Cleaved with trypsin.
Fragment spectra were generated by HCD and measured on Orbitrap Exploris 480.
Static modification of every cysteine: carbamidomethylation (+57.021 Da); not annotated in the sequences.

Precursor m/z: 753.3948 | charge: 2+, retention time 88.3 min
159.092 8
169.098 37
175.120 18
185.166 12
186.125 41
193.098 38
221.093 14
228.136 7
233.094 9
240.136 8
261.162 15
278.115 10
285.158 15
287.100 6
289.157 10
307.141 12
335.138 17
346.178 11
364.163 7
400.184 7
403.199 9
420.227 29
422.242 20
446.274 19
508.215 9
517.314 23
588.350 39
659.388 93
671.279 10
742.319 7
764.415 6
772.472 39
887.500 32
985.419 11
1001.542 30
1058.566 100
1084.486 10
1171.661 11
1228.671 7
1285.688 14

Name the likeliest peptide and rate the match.
1. GYGGLGNDIAAASALR | very strong

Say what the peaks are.
- y1, 175.120
- a2, 193.098
- b2, 221.093
- int(GGL), 228.136
- b3, 278.115
- int(LGN), 285.158
- int(GND), 287.100
- a4, 307.141
- b4, 335.138
- int(LGND), 400.184
- y4, 446.274
- y5, 517.314
- y6, 588.350
- y7, 659.388
- y8, 772.472
- y9, 887.500
- y10, 1001.542
- y11, 1058.566
- y12, 1171.661
- y13, 1228.671
- y14, 1285.688